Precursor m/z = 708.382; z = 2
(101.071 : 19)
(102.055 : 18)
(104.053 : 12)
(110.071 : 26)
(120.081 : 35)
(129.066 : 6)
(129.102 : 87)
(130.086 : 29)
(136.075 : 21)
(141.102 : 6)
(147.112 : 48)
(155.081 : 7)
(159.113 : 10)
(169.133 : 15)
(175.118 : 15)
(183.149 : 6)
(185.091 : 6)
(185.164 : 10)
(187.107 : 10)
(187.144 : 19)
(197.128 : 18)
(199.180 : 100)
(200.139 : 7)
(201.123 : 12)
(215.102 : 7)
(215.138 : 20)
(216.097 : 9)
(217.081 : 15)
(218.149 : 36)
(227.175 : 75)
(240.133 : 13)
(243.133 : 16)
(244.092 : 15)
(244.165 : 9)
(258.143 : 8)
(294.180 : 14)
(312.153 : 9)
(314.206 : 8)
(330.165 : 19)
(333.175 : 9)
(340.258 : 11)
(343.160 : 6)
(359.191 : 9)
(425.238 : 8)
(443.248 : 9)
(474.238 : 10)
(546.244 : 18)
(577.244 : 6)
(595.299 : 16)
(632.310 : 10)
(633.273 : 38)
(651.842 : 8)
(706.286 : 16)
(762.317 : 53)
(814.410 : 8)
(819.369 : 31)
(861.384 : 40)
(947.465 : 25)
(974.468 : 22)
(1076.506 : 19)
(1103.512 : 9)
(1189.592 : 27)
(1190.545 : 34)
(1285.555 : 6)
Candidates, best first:
  LILEKLEEDDAK: 0.99
Modified residues: none
Chemical formula: C62H106N14O23
Theoretical neutral mass: 1414.7555 Da
Share of listed intensity explained: 47%
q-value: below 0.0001
Protein: N-myc-interactor-like (nmi, A0A671VCG4)
Identified fragments:
* 102.055 = imm(E)
* 129.102 = y1-H2O
* 130.086 = y1-NH3
* 147.112 = y1
* 199.180 = a2
* 200.139 = y2-H2O
* 201.123 = y2-NH3
* 218.149 = y2
* 227.175 = b2
* 333.175 = y3
* 340.258 = b3
* 474.238 = y8++
* 577.244 = y5
* 595.299 = y10++
* 651.842 = y11++
* 706.286 = y6
* 819.369 = y7
* 947.465 = y8
* 1076.506 = y9
* 1189.592 = y10
Probable co-eluting peptide: LLSELVESPNC(cam)R (2+, m/z 708.86): y1 175.118, b3 314.206, b4 443.248, y4 546.244, y5 633.273, y6 762.317, y7 861.384, y8 974.468, y9 1103.512, y10 1190.545

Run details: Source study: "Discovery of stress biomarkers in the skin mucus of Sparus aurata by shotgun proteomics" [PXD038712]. The origin of the sample is Sparus aurata. Protease: trypsin. The instrument used was Q Exactive.